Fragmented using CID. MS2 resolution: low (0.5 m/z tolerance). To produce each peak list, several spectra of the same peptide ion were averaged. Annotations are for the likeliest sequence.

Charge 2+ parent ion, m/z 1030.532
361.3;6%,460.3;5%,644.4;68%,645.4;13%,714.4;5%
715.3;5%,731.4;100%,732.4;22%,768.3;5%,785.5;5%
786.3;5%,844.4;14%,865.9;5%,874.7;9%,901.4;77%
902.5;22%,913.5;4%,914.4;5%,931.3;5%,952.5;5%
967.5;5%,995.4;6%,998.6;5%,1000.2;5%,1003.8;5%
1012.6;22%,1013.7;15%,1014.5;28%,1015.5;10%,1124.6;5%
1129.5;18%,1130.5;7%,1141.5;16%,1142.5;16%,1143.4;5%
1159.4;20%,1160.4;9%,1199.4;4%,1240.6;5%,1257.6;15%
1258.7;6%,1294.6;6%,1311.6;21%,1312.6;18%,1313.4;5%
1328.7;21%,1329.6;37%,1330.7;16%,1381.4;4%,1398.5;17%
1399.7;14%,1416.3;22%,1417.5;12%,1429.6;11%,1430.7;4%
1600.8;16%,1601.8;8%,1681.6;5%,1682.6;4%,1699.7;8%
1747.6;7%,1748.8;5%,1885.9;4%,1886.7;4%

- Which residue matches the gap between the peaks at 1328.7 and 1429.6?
  The interval measures 100.9 and matches threonine (T), residue mass 101.0.

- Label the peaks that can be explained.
  361.3 = y2, 644.4 = y5, 731.4 = y6, 844.4 = y7, 901.4 = y8, 1014.5 = y9, 1129.5 = y10, 1257.6 = y11, 1328.7 = y12, 1429.6 = y13, 874.7 = y16++, 952.5 = y18++, 931.3 = b10, 1159.4 = b12, 1329.6 = b14, 1699.7 = b18, 1240.6 = y11-NH3, 785.5 = b9-H2O, 786.3 = b9-NH3, 913.5 = b10-H2O, 914.4 = b10-NH3, 1141.5 = b12-H2O, 1199.4 = b13-NH3, 1398.5 = b15-H2O, 1681.6 = b18-H2O, 1311.6 = b14-H2O or y12-NH3, 1600.8 = y15 or b17, 645.4 = y5 M+1, 902.5 = y8 M+1, 1015.5 = y9 M+1, 1130.5 = y10 M+1, 1160.4 = b12 M+1, 1258.7 = y11 M+1, 1330.7 = b14 M+1, 1430.7 = y13 M+1, 1682.6 = b18-H2O M+1

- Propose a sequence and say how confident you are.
  * GVGVFGNTAQDIGLSPSVWR (confidence 0.99)

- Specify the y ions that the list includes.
  y2, y5, y6, y7, y8, y9, y10, y11, y12, y13, y16 and y18.

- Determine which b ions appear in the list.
  b10, b12, b14 and b18.

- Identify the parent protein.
  Probable methionine--tRNA ligase, cytoplasmic (rar1, Q9UUF2), residues 557 to 576.

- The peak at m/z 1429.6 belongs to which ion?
  The ion y13 accounts for m/z 1429.6: the last 13 residues (TAQDIGLSPSVWR), charge 1+.